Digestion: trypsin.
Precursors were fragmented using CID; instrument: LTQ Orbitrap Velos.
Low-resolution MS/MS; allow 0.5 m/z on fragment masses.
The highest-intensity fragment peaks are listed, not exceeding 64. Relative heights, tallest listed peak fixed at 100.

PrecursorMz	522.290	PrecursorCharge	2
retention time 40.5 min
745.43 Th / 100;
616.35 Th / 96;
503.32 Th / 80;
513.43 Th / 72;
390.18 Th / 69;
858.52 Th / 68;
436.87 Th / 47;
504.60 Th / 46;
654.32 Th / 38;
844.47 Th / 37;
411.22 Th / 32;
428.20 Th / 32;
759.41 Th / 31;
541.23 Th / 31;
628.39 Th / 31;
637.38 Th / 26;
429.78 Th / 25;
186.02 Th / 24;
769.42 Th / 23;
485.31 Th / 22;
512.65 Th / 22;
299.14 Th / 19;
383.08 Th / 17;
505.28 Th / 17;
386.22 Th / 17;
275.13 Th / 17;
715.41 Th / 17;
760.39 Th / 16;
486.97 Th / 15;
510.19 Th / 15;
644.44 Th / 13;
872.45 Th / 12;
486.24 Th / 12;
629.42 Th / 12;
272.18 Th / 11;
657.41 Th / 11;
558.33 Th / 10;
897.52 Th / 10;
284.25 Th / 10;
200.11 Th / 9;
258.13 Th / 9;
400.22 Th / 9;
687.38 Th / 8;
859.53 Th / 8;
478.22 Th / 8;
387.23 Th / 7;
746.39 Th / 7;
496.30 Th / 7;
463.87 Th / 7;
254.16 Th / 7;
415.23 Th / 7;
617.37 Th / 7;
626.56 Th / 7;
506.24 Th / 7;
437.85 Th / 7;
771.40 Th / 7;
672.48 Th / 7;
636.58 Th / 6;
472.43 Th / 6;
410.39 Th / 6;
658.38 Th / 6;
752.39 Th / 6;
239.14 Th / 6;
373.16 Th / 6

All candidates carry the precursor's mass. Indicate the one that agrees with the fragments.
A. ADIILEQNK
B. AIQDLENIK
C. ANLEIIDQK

C; ANLEIIDQK. Matches among the b and y ions: 3 for A, 8 for B and 16 for C.

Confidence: 0.99
Annotated peaks: b2 186.02; y2-NH3 258.13; y2 275.13; b3 299.14; y3 390.18; a4 400.22; b4-NH3 411.22; b4 428.20; y7++ 429.78; y8++ 486.97; y4 503.32; p-H2O++ 513.43; b5 541.23; y5 616.35; y5 isotope 617.37; b6-NH3 637.38; b6 654.32; y6 745.43; y6 isotope 746.39; b7-NH3 752.39; b7 769.42; y7 858.52; y7 isotope 859.53; b8 897.52